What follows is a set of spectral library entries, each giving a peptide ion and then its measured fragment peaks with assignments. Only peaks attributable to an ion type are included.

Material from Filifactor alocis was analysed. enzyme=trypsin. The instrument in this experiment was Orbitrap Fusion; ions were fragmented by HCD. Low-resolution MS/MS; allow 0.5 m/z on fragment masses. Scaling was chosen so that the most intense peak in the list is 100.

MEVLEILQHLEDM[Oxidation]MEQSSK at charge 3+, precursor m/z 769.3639
147.1	3	y1
233.0	50	a2
243.1	12	b2-18
261.0	100	b2
321.1	11	y3
342.2	12	b3-18
360.1	38	b3
361.1	7	b3+i
449.3	7	y4
455.2	4	b4-18
473.2	5	b4
578.2	5	y5
584.3	4	b5-18
602.2	4	b5
675.8	18	y11^2
709.4	6	y6
731.0	11	y12-18^2
796.5	24	y13^2
853.0	32	y14^2
856.3	7	y7
857.4	4	y7+i
908.5	14	y15-18^2
917.6	45	y15^2
971.2	10	y8
972.3	7	y8+i
974.1	66	y16^2
1023.7	53	y17^2
1088.2	14	y18^2
1100.3	15	y9
1101.4	7	y9+i
1213.4	11	y10
1214.4	8	y10+i
1350.4	15	y11
1351.4	7	y11+i
1478.6	5	y12
Confidence: 0.85
Other contenders: MEVLEILQHLEDMM[Oxidation]EQSSK, probability 0.15

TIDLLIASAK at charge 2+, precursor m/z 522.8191
187.1	100	a2
215.1	16	b2
305.0	8	y3
330.1	11	b3
376.2	9	y4
443.1	5	b4
489.2	14	y5
490.1	3	y5+i
602.4	11	y6
603.2	6	y6+i
715.4	8	y7
799.4	10	a8
830.4	66	y8
831.4	25	y8+i
Confidence: 0.99

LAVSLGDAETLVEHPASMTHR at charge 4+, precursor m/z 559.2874
185.1	42	b2
371.2	14	b4
468.6	27	y8^2
533.5	39	y9^2
541.3	23	b6
582.8	100	y10^2
585.8	28	b12^2
639.2	43	y11^2
689.8	82	y12^2
727.4	18	b8
754.3	30	y13^2
790.1	15	y14^2
799.3	99	y7
800.3	37	y7+i
867.3	36	y16-18^2 or y16-17^2
876.0	35	y16^2
932.5	15	y17^2
936.3	13	y8
1065.4	17	y9
1066.4	12	y9+i
Confidence: 0.99